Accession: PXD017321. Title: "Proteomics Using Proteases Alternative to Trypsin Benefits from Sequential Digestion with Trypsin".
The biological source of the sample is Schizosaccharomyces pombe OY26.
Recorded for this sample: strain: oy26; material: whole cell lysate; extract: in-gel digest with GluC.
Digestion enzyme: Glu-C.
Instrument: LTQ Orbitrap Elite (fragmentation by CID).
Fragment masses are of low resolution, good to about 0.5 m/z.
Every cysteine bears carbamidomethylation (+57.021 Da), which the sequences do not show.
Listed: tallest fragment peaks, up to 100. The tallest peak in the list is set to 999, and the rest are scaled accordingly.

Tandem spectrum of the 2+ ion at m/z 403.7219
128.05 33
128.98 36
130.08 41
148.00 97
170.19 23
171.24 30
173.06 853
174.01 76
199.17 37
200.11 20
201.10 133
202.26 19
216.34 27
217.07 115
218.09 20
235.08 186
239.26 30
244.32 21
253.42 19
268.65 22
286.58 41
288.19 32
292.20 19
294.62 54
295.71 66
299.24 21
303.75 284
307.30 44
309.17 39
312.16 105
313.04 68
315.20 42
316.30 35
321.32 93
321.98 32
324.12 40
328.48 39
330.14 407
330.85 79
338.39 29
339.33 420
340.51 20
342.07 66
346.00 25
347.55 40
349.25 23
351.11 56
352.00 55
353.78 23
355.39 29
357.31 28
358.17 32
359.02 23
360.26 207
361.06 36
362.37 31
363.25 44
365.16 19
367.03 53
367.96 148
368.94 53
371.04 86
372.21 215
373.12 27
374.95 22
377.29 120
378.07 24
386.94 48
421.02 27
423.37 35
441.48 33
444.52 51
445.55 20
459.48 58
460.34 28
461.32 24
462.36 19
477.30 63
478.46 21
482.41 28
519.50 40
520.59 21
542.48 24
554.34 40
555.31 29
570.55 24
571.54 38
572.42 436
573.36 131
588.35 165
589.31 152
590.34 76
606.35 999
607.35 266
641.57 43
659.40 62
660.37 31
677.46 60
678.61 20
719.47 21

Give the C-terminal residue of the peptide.
Glutamate [E].

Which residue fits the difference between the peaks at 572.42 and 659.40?
Gap 86.98: serine (S), residue mass 87.03.

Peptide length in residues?
Peptide length = 7 residues.

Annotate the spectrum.
606.35 y5, 173.06 a2, 572.42 b5, 330.14 b6 2+, 303.75 y5 2+, 607.35 y5 M+1, 360.26 y6 2+, 235.08 y2, 588.35 y5-H2O, 201.10 b2, 573.36 b5 M+1, 217.07 y2-H2O, 148.00 y1, 659.40 b6, 363.25 y3, 130.08 y1-H2O, 554.34 b5-H2O, 288.19 b3, 660.37 b6 M+1, 719.47 y6

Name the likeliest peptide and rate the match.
{"SLSRKSE": "99%"}

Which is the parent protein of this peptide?
Tropomyosin (cdc8, Q02088), residues 45 to 51.

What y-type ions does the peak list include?
y1, y2, y3, y5 and y6.

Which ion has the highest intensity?
m/z 606.35 represents y5, namely the last 5 residues (SRKSE), charge 1+.

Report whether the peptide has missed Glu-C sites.
Count: 0.